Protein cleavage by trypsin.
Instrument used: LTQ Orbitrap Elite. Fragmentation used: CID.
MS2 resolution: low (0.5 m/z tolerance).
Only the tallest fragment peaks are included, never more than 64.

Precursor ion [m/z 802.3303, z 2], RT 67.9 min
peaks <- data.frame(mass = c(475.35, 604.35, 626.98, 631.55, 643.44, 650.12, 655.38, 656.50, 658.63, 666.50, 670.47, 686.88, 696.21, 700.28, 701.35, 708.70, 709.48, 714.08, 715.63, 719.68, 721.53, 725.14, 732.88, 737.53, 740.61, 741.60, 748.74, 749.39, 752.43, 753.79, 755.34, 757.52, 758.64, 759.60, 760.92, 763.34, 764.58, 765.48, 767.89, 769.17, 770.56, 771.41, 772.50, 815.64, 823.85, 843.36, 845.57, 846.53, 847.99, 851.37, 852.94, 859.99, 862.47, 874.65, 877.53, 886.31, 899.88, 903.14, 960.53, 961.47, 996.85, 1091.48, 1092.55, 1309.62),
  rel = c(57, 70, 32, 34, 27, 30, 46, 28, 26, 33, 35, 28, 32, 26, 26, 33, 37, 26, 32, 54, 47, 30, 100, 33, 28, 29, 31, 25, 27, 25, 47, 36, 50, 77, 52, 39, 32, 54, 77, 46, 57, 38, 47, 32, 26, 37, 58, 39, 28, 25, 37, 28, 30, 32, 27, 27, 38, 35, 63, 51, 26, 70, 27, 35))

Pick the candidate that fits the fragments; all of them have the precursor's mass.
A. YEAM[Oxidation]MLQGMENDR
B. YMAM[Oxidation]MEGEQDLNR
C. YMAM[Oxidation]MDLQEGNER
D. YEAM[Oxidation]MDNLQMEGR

C fits best.

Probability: 0.95
Peak annotations: 604.35 = y5, 1091.48 = y9, 960.53 = y8, 845.57 = y7, 475.35 = y4, 655.38 = y11^2+, 846.53 = y7 13C, 1309.62 = y11, 1092.55 = y9 13C